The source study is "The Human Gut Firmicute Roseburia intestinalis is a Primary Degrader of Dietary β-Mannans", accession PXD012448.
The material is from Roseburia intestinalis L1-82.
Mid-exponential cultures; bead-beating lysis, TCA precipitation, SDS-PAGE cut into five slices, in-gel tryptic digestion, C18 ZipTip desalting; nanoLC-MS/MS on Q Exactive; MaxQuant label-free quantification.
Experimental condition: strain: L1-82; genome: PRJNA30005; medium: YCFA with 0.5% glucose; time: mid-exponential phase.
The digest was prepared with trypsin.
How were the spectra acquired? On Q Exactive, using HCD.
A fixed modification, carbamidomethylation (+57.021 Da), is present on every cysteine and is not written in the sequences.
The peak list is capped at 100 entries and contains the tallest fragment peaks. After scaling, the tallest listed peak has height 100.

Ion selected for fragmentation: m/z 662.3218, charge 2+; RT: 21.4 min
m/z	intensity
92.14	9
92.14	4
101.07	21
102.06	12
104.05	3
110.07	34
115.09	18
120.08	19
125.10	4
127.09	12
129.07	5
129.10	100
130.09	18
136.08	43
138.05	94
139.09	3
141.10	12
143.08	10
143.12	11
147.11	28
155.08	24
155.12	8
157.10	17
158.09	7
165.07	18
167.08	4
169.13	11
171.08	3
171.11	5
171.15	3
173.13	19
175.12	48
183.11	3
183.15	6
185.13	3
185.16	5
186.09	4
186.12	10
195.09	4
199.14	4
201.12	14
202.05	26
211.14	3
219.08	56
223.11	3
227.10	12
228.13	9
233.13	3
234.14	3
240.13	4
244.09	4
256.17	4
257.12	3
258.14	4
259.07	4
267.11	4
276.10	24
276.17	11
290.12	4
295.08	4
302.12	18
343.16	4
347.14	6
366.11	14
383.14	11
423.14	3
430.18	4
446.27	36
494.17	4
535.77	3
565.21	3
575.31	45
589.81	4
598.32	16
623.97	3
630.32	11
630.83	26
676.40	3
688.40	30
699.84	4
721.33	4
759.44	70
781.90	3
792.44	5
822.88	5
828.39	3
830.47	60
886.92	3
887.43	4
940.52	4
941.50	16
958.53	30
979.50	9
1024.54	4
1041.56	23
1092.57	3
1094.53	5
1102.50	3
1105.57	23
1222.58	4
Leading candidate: AM[+15.9949]M[+15.9949]QAAIEGLTR (99%)
Molecular formula: C53H94N16O19S2 | Explained intensity: 42% | Cleavages seen: 9 of 11 | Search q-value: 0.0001 | Source protein: Orotidine 5'-phosphate decarboxylase (pyrF, C7GD17) | Protein positions: 93-104 | Species: Roseburia intestinalis | Precursor neutral mass: 1322.629 Da | Residues whose order the peaks leave open: A1-M2, G9-L10
Fragment assignments:
- 101.07: Q immonium
- 102.06: E immonium
- 104.05: M immonium
- 155.08: b2-CH4SO
- 158.09: y1-NH3
- 175.12: y1
- 219.08: b2
- 256.17: internal AAI
- 276.17: y2
- 302.12: b3-CH4SO
- 347.14: internal M[+15.9949]QA
- 366.11: b3
- 423.14: internal M[+15.9949]M[+15.9949]Q
- 430.18: b4-CH4SO
- 446.27: y4
- 494.17: b4
- 565.21: b5
- 575.31: y5
- 630.32: precursor-CH4SO++
- 688.40: y6
- 759.44: y7
- 830.47: y8
- 940.52: y9-H2O
- 941.50: y9-NH3
- 958.53: y9
- 1041.56: y10-CH4SO
- 1105.57: y10